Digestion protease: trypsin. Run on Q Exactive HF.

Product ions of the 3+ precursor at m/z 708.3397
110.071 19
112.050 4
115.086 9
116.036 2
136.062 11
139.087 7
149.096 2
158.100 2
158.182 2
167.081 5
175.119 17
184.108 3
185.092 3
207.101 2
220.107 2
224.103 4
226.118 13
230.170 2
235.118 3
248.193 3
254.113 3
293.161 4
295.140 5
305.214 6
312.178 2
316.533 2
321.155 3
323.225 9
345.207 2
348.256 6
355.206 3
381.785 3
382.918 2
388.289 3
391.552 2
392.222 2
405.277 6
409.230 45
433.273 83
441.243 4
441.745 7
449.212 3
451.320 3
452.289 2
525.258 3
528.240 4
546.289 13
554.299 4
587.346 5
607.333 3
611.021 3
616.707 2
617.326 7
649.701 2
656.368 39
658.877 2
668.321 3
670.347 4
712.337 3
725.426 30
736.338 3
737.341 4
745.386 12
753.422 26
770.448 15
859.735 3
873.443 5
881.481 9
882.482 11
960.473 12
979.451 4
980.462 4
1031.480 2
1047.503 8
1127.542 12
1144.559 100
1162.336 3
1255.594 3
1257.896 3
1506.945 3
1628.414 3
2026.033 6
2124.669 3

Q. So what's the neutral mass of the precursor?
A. Neutral mass: 2121.997 Da; formula: (m/z − 1.00728) × 3.

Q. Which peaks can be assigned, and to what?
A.
- 1144.559: y10
- 433.273: b1
- 409.230: y3
- 656.368: b4-H3PO4
- 753.422: b5-H3PO4
- 110.071: H immonium
- 175.119: y1
- 546.289: y4
- 226.118: internal-PQ
- 1127.542: y10-NH3
- 960.473: y8
- 745.386: y6
- 881.481: b6-H3PO4
- 1047.503: y9
- 617.326: y5
- 405.277: a1
- 305.214: intact tag
- 167.081: internal-PS-H2O
- 587.346: b3
- 873.443: y7
- 980.462: b6 isotope
- 528.240: internal-PSSQQ
- 979.451: b6
- 736.338: b4-H2O
- 185.092: internal-PS
- 235.118: internal-HP
- 1255.594: y11-NH3
- 312.178: y2

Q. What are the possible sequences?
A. (tmtpro)-QPGS(ph)PQPSSQQAHPHR
Estimated probability: 0.99

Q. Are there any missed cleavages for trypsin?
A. Zero.